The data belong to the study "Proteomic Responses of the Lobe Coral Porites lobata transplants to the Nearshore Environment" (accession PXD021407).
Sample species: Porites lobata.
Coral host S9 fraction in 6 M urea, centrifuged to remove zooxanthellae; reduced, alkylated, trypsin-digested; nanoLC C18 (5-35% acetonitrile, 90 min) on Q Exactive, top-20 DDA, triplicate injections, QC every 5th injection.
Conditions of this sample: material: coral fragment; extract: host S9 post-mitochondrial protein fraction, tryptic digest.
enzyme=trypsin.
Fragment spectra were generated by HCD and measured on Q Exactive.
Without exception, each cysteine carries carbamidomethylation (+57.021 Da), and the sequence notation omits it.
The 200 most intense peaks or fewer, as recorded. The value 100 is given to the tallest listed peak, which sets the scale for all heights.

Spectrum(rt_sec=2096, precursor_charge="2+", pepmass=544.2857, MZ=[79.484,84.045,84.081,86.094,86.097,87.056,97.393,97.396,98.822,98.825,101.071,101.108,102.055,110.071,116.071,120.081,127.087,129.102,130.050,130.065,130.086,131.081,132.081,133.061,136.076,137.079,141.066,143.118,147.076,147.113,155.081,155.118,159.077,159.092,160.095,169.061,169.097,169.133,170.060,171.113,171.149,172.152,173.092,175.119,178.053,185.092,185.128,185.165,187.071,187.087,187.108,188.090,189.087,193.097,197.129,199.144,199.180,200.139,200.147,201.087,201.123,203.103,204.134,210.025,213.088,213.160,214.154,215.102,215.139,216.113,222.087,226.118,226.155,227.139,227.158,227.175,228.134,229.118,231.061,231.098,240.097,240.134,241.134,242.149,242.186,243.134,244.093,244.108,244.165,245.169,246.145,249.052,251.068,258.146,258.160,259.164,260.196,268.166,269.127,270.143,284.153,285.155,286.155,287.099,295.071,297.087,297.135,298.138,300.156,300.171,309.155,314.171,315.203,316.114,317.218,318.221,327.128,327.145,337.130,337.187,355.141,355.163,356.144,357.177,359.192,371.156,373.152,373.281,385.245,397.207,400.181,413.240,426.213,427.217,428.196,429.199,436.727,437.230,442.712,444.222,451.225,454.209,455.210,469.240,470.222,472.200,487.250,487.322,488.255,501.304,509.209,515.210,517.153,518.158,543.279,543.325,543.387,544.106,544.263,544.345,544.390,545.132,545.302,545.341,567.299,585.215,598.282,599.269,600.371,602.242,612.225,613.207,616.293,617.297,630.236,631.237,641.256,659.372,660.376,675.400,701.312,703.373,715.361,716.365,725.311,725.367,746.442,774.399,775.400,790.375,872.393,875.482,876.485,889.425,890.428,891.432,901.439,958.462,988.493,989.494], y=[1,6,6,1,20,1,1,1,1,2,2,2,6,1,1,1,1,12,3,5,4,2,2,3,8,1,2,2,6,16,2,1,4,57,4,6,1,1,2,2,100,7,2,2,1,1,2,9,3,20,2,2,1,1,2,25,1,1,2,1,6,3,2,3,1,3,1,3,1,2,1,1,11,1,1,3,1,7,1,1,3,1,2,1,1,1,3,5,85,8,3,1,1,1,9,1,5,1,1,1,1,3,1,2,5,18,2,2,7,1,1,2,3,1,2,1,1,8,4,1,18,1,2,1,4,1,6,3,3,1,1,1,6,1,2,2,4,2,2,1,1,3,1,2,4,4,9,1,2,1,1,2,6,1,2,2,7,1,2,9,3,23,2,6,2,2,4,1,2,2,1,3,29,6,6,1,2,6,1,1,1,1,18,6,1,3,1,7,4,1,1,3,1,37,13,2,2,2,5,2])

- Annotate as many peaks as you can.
  147.113 [y1 +K], 260.196 [y2 +I], 373.281 [y3 +I], 487.322 [y4 +N], 659.372 [y6 +DG], 774.399 [y7 +D], 889.425 [y8 +D], 988.493 [y9 +V], 199.144 [b2 +VV], 314.171 [b3 +D], 129.102 [y1-H2O], 130.086 [y1-NH3], 242.186 [y2-H2O], 872.393 [y8-NH3], 171.149 [a2], 285.155 [GNI internal], 287.099 [DGN internal], 400.181 [DGNI internal], 84.081 [imm. K-NH3], 86.097 [imm. L/I], 87.056 [imm. N], 101.108 [imm. K], 172.152 [a2+i], 200.147 [b2+i], 660.376 [y6+i], 775.400 [y7+i], 890.428 [y8+i], 891.432 [y8+2i], 989.494 [y9+i]

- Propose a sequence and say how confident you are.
  VVDDDGNIIK
P(correct): 0.99
Probable second peptide in the scan: EGWVEQDPK/2 at m/z 544.26, with 187.071 [b2], 244.165 [y2], 359.192 [y3], 373.152 [b3], 487.250 [y4], 616.293 [y5], 715.361 [y6], 901.439 [y7], 958.462 [y8]